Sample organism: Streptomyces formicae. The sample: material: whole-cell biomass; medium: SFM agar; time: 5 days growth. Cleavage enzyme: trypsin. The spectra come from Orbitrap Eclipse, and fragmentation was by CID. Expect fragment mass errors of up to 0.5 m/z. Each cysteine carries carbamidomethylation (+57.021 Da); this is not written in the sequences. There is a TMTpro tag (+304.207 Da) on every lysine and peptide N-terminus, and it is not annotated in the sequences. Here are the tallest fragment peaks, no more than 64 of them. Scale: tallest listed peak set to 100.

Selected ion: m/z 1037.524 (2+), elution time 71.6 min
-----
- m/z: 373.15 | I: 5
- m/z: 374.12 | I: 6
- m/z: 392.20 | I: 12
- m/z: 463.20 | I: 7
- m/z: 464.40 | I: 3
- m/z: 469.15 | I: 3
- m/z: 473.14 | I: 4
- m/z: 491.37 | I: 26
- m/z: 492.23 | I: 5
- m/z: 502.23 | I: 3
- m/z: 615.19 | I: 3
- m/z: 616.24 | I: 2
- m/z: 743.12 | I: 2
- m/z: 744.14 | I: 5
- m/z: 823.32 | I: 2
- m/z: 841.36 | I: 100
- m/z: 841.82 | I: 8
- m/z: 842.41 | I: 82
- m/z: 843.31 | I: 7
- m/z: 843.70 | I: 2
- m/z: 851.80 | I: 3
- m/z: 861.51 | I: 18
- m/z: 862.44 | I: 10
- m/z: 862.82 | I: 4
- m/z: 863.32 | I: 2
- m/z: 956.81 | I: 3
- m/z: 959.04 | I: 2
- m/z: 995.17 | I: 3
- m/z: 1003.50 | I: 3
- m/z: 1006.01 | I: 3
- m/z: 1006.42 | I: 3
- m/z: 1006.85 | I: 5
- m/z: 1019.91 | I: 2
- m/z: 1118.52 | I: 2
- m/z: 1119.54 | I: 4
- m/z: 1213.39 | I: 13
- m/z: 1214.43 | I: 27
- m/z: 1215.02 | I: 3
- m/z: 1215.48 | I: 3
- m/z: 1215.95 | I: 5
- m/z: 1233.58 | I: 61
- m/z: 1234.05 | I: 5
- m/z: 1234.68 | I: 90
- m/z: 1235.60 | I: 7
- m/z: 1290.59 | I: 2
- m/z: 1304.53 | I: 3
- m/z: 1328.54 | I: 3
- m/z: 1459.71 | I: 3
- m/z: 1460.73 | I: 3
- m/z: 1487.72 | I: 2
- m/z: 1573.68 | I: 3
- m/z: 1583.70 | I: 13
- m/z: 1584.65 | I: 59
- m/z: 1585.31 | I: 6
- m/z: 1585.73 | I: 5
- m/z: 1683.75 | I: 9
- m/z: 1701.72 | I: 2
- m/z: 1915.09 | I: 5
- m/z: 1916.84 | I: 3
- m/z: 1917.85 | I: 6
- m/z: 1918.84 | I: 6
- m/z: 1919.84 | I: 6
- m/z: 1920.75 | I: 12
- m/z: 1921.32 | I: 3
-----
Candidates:
  SVPGTDWADPELEPTR: 0.99
Monoisotopic mass: 2073.0339 Da
Share of listed intensity explained: 43%
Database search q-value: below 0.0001
Protein's organism: Streptomyces formicae
Precursor neutral mass: 2073.033 Da
Assignments:
373.15	y_3
502.23	y_4
615.19	y_5
841.36	y_7
1213.39	y_10
1328.54	y_11
1583.70	y_14
841.82	y_15²⁺
392.20	b_1
491.37	b_2
861.51	b_6
1118.52	b_8
1233.58	b_9
1459.71	b_11
1701.72	b_13
823.32	y_7-H2O
473.14	b_2-H2O
1683.75	b_13-H2O
463.20	a_2
492.23	b_2 M+1
862.44	b_6 M+1
1460.73	b_11 M+1